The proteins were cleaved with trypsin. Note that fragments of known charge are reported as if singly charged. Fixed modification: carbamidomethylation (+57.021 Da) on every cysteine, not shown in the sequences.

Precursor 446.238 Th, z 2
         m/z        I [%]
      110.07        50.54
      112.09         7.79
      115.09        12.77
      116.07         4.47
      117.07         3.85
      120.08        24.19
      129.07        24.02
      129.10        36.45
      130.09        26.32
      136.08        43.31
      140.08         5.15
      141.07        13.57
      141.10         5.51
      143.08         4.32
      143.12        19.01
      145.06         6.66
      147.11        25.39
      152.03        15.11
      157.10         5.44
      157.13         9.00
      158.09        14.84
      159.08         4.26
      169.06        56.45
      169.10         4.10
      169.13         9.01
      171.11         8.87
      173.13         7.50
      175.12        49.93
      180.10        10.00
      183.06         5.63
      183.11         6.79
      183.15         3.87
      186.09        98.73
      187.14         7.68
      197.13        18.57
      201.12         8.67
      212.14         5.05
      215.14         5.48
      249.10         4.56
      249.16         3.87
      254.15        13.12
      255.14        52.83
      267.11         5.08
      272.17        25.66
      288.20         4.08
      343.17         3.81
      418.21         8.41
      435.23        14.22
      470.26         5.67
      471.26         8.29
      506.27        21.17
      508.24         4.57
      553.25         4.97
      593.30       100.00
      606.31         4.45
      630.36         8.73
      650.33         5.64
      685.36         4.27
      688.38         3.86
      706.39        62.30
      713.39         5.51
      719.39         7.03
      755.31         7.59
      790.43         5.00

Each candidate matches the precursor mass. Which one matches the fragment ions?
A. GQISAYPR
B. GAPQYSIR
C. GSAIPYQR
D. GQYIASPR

Choose A, GQISAYPR.

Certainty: 99%
Explained peaks: 112.09 -> immonium R-NH3, 136.08 -> immonium Y, 141.07 -> int. SA-H2O, 158.09 -> a2, 159.08 -> int. SA, 169.06 -> b2-NH3, 173.13 -> int. IS-CO, 175.12 -> y1, 183.11 -> int. IS-H2O, 186.09 -> b2, 201.12 -> int. IS, 255.14 -> y2-NH3, 272.17 -> y2, 418.21 -> y3-NH3, 435.23 -> y3, 506.27 -> y4, 593.30 -> y5, 688.38 -> y6-H2O, 706.39 -> y6